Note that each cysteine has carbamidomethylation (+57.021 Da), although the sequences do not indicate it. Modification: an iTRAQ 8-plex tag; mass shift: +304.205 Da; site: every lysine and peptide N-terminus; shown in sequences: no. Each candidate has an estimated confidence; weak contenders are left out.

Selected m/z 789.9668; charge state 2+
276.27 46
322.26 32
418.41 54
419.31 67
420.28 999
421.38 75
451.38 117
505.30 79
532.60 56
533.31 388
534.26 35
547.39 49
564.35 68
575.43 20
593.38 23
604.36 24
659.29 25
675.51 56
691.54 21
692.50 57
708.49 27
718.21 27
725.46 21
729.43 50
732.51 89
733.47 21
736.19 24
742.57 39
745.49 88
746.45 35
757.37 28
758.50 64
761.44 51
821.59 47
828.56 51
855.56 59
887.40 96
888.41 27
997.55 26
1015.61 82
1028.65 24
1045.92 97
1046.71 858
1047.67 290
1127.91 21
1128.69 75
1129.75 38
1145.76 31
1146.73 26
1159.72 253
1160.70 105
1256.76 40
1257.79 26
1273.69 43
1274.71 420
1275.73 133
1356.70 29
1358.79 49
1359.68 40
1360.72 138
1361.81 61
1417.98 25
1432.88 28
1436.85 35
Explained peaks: 451.38 y(1); 564.35 y(2); 692.50 y(3); 821.59 y(4); 1046.71 y(6); 1159.72 y(7); 420.28 b(1); 533.31 b(2); 758.50 b(4); 887.40 b(5); 1015.61 b(6); 1128.69 b(7); 547.39 y(2)-NH3; 675.51 y(3)-NH3; 1028.65 y(6)-H2O; 997.55 b(6)-H2O; 505.30 a(2); 421.38 b(1) M+1; 534.26 b(2) M+1; 888.41 b(5) M+1; 1047.67 y(6) M+1; 1129.75 b(7) M+1; 1160.70 y(7) M+1
Possible identities:
#1 DIPQEQLK - 99%
Mods: only the fixed ones
Share of listed intensity explained: 64%

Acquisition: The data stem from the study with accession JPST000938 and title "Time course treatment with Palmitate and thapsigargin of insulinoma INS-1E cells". The biological material was derived from Rattus rattus. Experimental condition: material: INS-1E insulinoma cells; strain: INS-1E. The peptides come from proteins digested with trypsin. Fragmentation was carried out by CID, with LTQ Orbitrap Velos as the instrument. Fragment masses are of low resolution, good to about 0.5 m/z.